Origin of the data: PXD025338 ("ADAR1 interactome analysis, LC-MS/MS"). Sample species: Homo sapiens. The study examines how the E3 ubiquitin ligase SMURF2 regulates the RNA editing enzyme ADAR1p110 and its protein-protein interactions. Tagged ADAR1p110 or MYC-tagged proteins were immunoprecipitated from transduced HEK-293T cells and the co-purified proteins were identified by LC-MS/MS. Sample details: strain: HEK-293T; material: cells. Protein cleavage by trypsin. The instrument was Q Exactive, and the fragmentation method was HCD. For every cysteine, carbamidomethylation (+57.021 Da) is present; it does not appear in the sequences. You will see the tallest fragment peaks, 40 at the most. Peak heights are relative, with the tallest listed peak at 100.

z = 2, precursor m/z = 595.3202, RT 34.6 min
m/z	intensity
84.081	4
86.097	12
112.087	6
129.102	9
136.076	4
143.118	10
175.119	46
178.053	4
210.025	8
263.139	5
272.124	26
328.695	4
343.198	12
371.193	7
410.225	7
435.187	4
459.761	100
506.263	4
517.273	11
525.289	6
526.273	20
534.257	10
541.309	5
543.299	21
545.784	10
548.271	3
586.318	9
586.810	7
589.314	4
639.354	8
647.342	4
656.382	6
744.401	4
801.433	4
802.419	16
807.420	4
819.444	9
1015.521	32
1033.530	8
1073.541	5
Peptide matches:
* VGDVYIPRDR | 0.99
Modifications: none | Formula: C52H84N16O16 | Intensity explained: 91% | Bond coverage: 8 of 9 | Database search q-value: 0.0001 | From protein: Serine/arginine-rich splicing factor 2 (SRSF2, Q01130) | Organism: Homo sapiens | Order not shown by the fragments: R8-D9
Fragment matches:
459.761 → y7++
175.119 → y1
1015.521 → b9
272.124 → b3
543.299 → y4
526.273 → y4-NH3
802.419 → y6-NH3
343.198 → a4
86.097 → immonium L/I
517.273 → y8++
545.784 → y9++
534.257 → b5
129.102 → a2
819.444 → y6
586.318 → parent-H2O++
639.354 → y5-NH3
1033.530 → y8
586.810 → parent-NH3++
410.225 → y6++
371.193 → b4
525.289 → y4-H2O
656.382 → y5
112.087 → immonium R-NH3
1073.541 → y9-NH3
263.139 → internal VY
647.342 → b6
506.263 → a5
801.433 → y6-H2O
744.401 → b7
328.695 → y5++
435.187 → internal GDVY
136.076 → immonium Y